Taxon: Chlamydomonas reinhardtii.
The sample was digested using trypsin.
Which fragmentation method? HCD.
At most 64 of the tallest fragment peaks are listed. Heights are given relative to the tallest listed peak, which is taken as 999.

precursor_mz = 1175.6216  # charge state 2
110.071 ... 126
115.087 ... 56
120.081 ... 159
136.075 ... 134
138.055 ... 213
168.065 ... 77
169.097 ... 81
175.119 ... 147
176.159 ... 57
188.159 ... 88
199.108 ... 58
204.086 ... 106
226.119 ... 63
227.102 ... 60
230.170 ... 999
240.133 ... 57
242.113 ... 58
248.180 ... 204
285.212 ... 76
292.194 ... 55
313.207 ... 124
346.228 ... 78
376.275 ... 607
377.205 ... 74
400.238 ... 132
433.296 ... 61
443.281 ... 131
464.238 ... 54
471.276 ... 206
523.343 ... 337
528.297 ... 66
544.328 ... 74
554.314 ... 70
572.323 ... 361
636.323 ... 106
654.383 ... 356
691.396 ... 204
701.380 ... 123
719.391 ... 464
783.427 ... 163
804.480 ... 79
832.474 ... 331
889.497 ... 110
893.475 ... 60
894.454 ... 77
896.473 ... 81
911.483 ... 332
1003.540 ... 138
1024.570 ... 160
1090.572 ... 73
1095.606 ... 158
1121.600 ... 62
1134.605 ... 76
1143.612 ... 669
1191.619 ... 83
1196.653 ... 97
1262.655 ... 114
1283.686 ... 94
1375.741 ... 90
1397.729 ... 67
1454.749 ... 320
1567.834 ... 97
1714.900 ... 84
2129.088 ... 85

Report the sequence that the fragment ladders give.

Precursor neutral mass is 2349.229 Da (m/z 1175.6216, charge state 2+).

y ions: C-terminus first, starting mass water plus a proton (19.018):
y1 376.275: +357.257 = K(+229.16)
y2 523.343: +147.068 = F
y3 654.383: +131.040 = M
y4 783.427: +129.044 = E
y5 911.483: +128.056 = Q
y6 1024.570: +113.087 = L/I
y7 1095.606: +71.036 = A
y8 1196.653: +101.047 = T
y9 1283.686: +87.033 = S
y10 1397.729: +114.043 = N
y11 1454.749: +57.020 = G
y12 1567.834: +113.085 = L/I
y13 1714.900: +147.066 = F
The last y ion falls 635.34 short of MH+, which corresponds to a stretch of undetermined residues

b series, read from the N-terminus, starting from a proton (1.007):
b1 377.205: +376.198 = M(+15.99) with the terminal +229.16
b2 464.238: +87.033 = S
b4 636.323: +172.085 = possibly A + T (order not shown)
b6 896.473: +260.150 = possibly F + L/I (order not shown)

The steps fix (tmt)-M(ox)S<172.085>FLGNSTALQEMFK(tmt), where a mass stands for residues that they leave open. Mass does not tell L from I, so L stands for either.

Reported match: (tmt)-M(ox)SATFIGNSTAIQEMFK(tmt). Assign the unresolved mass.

172.085 Da is AT, whose residues add up to 172.085.
Total: 2349.211 Da calculated, 2349.229 Da from the precursor.

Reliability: 90%
Assignments: F immonium at 120.081; cleaved tag at 230.170; y1 at 376.275; b1 at 377.205; b2-CH4SO at 400.238; b2 at 464.238; b3-CH4SO at 471.276; y2 at 523.343; b4-CH4SO at 572.323; b4 at 636.323; y3 at 654.383; b5-CH4SO at 719.391; y4 at 783.427; b6-CH4SO at 832.474; b7-CH4SO at 889.497; y5-H2O at 893.475; y5-NH3 at 894.454; b6 at 896.473; y5 at 911.483; b8-CH4SO at 1003.540; y6 at 1024.570; b9-CH4SO at 1090.572; y7 at 1095.606; prec-CH4SO^2+ at 1143.612; b10-CH4SO at 1191.619; y8 at 1196.653; b11-CH4SO at 1262.655; y9 at 1283.686; b12-CH4SO at 1375.741; y10 at 1397.729; y11 at 1454.749; y12 at 1567.834; y13 at 1714.900